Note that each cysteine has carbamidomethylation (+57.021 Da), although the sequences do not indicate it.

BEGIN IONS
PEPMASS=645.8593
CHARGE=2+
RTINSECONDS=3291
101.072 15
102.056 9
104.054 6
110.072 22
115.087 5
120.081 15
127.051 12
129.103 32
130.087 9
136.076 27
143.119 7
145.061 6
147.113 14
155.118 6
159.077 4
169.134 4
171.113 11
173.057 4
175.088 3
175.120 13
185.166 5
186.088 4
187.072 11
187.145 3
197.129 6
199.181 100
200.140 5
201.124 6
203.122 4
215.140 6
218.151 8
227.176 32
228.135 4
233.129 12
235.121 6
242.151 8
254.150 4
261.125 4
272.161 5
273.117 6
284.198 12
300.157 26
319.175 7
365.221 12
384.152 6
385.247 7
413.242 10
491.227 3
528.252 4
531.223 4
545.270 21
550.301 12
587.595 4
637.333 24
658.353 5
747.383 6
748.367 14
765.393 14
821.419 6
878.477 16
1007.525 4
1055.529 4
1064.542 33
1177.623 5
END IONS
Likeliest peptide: ILGEIQSGQFAK - 99%
Calculated mass: 1289.6980 Da | Precursor mass error: +4.7 ppm | From protein: Ketol-acid reductoisomerase (NADP(+)) (ilvC, Q1PW68) | Organism: Kuenenia stuttgartiensis | Order taken from the database: G8-Q9
Labelled peaks: 147.113 y1, 218.151 y2, 365.221 y3, 550.301 y5, 637.333 y6, 765.393 y7, 878.477 y8, 1007.525 y9, 1064.542 y10, 1177.623 y11, 227.176 b2, 284.198 b3, 413.242 b4, 129.103 y1-H2O, 130.087 y1-NH3, 200.140 y2-H2O, 201.124 y2-NH3, 747.383 y7-H2O, 748.367 y7-NH3, 199.181 a2, 385.247 a4, 127.051 internal-SG-H2O, 143.119 internal-LG-CO, 145.061 internal-SG, 159.077 internal-GE-CO, 171.113 internal-LG, 186.088 internal-GQ, 187.072 internal-GE, 242.151 internal-IQ, 300.157 internal-LGE, 101.072 imm(Q), 102.056 imm(E), 120.081 imm(F)

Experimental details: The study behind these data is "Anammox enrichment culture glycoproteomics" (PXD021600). Species in the dataset: Candidatus Kuenenia stuttgartensis and Candidatus Brocadia sapporoensis. Conditions of this sample: material: enrichment culture biomass. Protease: trypsin. Acquisition details: instrument Q Exactive, fragmentation HCD.